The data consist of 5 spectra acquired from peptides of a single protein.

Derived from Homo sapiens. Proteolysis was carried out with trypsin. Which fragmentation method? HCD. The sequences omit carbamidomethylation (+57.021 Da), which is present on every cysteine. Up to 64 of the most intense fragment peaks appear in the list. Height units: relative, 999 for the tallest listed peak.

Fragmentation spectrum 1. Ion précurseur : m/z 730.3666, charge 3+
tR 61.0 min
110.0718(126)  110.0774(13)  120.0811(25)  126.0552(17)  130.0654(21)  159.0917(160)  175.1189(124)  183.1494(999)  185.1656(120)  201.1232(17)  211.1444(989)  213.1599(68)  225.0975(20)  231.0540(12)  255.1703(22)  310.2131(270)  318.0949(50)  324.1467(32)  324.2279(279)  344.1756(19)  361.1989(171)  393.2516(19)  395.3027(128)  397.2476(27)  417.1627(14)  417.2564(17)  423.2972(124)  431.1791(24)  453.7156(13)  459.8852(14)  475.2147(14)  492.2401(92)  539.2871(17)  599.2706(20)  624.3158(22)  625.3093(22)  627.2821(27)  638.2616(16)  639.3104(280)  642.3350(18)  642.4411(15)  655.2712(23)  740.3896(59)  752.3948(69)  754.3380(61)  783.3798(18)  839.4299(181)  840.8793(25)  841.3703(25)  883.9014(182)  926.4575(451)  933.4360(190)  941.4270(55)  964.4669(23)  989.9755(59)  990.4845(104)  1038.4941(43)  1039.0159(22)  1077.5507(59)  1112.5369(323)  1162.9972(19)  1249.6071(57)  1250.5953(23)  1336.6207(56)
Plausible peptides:
#1 LPIVSDDLSHWSSIFMWR, near certain
Identified fragments:
imm. H	110.0718
imm. F	120.0811
imm. W	159.0917
y(1)	175.1189
a(2)	183.1494
int IV-CO	185.1656
int LS	201.1232
b(2)	211.1444
int IV	213.1599
int SH	225.0975
int PIV	310.2131
int SDD	318.0949
int HW	324.1467
b(3)	324.2279
y(2)-NH3	344.1756
y(2)	361.1989
a(4)	395.3027
int PIVS	397.2476
int VSDD	417.1627
b(4)	423.2972
int SDDL	431.1791
y(3)-NH3	475.2147
y(3)	492.2401
b(10)++	539.2871
y(9)++	625.3093
y(4)	639.3104
b(7)	740.3896
y(5)	752.3948
y(6)	839.4299
y(14)++	883.9014
y(7)	926.4575
y(15)++	933.4360
y(16)++	989.9755
y(16)++ isotope	990.4845
y(17)++	1038.4941
b(10)	1077.5507
y(8)	1112.5369
y(9)	1249.6071
y(10)	1336.6207

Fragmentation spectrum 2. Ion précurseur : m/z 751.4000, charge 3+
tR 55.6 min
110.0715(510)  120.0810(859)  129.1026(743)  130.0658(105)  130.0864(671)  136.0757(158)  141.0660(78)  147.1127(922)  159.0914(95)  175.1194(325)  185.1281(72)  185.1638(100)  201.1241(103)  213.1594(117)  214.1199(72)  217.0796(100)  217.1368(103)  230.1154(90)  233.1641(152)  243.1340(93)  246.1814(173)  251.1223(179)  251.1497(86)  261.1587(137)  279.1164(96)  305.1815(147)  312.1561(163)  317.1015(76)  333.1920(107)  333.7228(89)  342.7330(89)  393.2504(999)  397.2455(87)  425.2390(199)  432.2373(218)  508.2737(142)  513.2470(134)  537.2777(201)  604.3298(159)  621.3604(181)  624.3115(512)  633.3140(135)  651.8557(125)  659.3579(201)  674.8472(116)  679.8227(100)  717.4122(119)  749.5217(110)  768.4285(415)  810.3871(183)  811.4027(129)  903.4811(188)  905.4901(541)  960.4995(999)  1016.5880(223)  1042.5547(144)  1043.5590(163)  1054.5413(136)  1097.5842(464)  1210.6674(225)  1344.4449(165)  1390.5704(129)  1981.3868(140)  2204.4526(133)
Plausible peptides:
#1 QFRPPITQEIHHFLDFVK, near certain
Identified fragments:
imm. H	110.0715
imm. F	120.0810
y(1)-H2O	129.1026
y(1)-NH3	130.0864
y(1)	147.1127
int TQ	230.1154
int FL-CO	233.1641
int EI	243.1340
y(2)	246.1814
int IH	251.1497
int FL	261.1587
y(3)	393.2504
b(3)	432.2373
y(4)	508.2737
int HFLD	513.2470
y(5)-NH3	604.3298
y(5)	621.3604
y(6)	768.4285
y(7)	905.4901
y(8)	1042.5547
y(8) isotope	1043.5590
b(9)	1097.5842
b(10)	1210.6674

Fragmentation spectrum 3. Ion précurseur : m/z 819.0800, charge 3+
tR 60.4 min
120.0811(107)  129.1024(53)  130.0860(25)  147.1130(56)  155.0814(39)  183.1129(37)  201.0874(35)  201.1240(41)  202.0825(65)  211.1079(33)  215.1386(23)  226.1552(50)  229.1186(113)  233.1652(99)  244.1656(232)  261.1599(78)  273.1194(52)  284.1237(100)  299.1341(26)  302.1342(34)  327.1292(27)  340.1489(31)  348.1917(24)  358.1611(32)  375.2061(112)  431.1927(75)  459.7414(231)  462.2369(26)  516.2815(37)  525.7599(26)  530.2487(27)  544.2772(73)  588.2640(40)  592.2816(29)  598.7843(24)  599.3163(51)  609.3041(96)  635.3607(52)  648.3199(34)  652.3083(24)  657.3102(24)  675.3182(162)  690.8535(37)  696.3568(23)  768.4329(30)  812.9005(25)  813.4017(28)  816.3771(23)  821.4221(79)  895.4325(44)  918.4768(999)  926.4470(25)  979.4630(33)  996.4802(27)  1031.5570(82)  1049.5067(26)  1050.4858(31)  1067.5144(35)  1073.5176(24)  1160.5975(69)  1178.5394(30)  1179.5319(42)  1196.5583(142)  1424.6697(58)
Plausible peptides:
#1 FLSNFSAQTAEVEIPGEFLMPK, near certain
Identified fragments:
imm. F	120.0811
y(1)-H2O	129.1024
y(1)-NH3	130.0860
y(1)	147.1130
int PG	155.0814
int LS-H2O	183.1129
int AE	201.0874
int LS	201.1240
int SN	202.0825
int EV-H2O	211.1079
y(2)-H2O	226.1552
int EV	229.1186
a(2)	233.1652
y(2)	244.1656
b(2)	261.1599
int PGE	284.1237
int TAE	302.1342
int EVE-H2O	340.1489
b(3)	348.1917
int EVE	358.1611
y(3)	375.2061
int PGEF	431.1927
y(8)++	459.7414
b(4)	462.2369
y(9)++	516.2815
int PGEFL	544.2772
b(5)-NH3	592.2816
b(5)	609.3041
y(5)	635.3607
int PGEFLM	675.3182
precursor-NH3+++	813.4017
y(7)	821.4221
b(8)	895.4325
y(8)	918.4768
b(9)	996.4802
y(9)	1031.5570
b(10)-H2O	1049.5067
b(10)-NH3	1050.4858
b(10)	1067.5144
y(10)	1160.5975
b(11)-H2O	1178.5394
b(11)-NH3	1179.5319
b(11)	1196.5583
b(13)	1424.6697

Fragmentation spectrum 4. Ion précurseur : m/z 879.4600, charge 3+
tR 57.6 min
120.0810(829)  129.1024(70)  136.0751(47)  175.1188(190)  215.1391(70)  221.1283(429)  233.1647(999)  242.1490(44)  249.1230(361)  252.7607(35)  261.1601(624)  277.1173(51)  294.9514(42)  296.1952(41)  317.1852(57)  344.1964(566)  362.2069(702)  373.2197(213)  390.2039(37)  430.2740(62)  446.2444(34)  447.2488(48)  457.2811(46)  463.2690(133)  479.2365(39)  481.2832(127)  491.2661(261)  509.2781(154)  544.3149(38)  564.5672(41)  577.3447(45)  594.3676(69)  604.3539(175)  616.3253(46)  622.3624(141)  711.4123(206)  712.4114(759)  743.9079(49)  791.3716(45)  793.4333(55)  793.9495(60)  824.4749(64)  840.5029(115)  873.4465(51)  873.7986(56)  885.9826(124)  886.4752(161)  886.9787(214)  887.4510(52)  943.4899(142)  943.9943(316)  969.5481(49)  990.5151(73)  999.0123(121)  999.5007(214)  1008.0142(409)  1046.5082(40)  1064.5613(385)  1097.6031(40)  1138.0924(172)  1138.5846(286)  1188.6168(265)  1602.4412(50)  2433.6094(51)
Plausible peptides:
#1 FLTFLQDGEVQ[Deamidated]FLQEKPAQQLR, very likely
#2 FLTFLQDGEVQFLQ[Deamidated]EKPAQQLR, long shot
Localization is not certain.
Identified fragments, taking the likeliest candidate:
imm. F	120.0810
y(1)	175.1188
int LT	215.1391
int TF-CO	221.1283
a(2)	233.1647
int LQ	242.1490
int TF	249.1230
b(2)	261.1601
int Q[Deamidated]F	277.1173
b(3)-H2O	344.1964
b(3)	362.2069
int Q[Deamidated]FL	390.2039
a(4)	481.2832
b(4)-H2O	491.2661
b(4)	509.2781
y(4)	544.3149
a(5)	594.3676
b(5)-H2O	604.3539
b(5)	622.3624
y(6)	712.4114
y(12)++	743.9079
y(13)++	793.4333
y(7)	840.5029
precursor-H2O+++	873.4465
precursor-NH3+++	873.7986
y(15)++	886.4752
y(15)++ isotope	886.9787
y(16)++	943.9943
y(8)	969.5481
y(17)-H2O++	999.0123
y(17)-NH3++	999.5007
y(17)++	1008.0142
y(18)++	1064.5613
y(9)	1097.6031
y(19)++	1138.0924
y(19)++ isotope	1138.5846
y(20)++	1188.6168

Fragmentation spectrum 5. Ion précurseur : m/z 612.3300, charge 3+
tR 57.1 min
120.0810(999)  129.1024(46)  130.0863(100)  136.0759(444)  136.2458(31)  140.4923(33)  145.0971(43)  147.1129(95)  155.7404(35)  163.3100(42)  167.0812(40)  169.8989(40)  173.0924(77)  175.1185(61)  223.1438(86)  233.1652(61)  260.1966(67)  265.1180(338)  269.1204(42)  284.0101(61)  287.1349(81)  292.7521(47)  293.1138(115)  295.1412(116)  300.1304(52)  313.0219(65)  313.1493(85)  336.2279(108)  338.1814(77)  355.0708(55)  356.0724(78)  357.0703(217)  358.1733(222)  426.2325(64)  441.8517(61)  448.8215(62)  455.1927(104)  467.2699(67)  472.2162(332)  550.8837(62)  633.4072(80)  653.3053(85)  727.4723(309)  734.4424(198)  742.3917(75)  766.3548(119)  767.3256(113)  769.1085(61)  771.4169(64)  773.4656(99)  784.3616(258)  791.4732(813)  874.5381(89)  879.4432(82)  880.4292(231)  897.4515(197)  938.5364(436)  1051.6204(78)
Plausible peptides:
#1 ATNANPSQLFGTLM[Oxidation]ILK, near certain
Identified fragments:
imm. F	120.0810
y(1)-H2O	129.1024
y(1)-NH3	130.0863
a(2)	145.0971
y(1)	147.1129
b(2)	173.0924
y(2)	260.1966
b(3)-H2O	269.1204
b(3)	287.1349
int PSQ-H2O	295.1412
int NAN	300.1304
int PSQ	313.1493
b(4)	358.1733
int PSQL	426.2325
b(5)-NH3	455.1927
b(5)	472.2162
y(5)	633.4072
y(7)-CH4SO	727.4723
y(6)	734.4424
b(8)-H2O	766.3548
b(8)-NH3	767.3256
y(7)-H2O	773.4656
b(8)	784.3616
y(7)	791.4732
y(8)-CH4SO	874.5381
b(9)-H2O	879.4432
b(9)-NH3	880.4292
b(9)	897.4515
y(8)	938.5364
y(9)	1051.6204

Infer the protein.
Transformation/transcription domain-associated protein (TRRAP, Q9Y4A5).